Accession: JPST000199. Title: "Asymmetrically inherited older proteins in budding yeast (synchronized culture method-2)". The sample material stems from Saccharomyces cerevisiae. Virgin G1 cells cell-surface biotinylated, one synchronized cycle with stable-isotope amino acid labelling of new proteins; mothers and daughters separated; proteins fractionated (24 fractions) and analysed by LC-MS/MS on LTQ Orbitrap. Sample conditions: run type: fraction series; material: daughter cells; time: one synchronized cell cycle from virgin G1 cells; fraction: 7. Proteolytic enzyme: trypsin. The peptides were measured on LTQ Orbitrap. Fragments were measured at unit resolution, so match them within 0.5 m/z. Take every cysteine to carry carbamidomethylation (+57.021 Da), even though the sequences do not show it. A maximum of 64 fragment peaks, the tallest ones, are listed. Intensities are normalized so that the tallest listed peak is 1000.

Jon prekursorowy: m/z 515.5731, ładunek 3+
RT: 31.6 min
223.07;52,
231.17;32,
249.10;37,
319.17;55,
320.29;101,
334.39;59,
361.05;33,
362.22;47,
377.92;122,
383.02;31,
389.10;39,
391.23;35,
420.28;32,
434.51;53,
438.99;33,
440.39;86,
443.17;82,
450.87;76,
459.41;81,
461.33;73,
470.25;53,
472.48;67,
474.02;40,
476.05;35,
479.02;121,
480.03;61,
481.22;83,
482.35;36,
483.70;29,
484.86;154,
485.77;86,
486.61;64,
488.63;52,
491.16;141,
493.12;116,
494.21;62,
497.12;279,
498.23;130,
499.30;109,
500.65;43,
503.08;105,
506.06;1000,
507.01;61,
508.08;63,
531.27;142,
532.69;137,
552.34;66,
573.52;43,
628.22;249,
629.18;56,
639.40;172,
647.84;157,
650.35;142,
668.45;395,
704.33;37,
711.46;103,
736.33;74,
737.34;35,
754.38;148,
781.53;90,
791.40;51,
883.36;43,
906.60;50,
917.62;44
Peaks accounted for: 552.34 [y4] | 639.40 [y5 +S] | 320.29 [y5²⁺] | 754.38 [y6 +D] | 377.92 [y6²⁺] | 459.41 [y7²⁺ +Y] | 532.69 [y8²⁺ +F] | 647.84 [y10²⁺ +DD] | 704.33 [y11²⁺ +I] | 481.22 [b4] | 628.22 [b5 +F] | 791.40 [b6 +Y] | 497.12 [b8²⁺ +DS] | 223.07 [a2] | 482.35 [b4+i] | 629.18 [b5+i]
Sequence: HIDDFYDSYNKK
Confidence: 0.99
Calculated mass: 1543.6943 Da; Precursor error: +2.0 ppm; Bond coverage: 7 of 11; Protein: Clathrin light chain (CLC1, P17891); Protein positions: 153-164; Protein's organism: Saccharomyces cerevisiae; Order not fixed by the main ion series: Y9-K12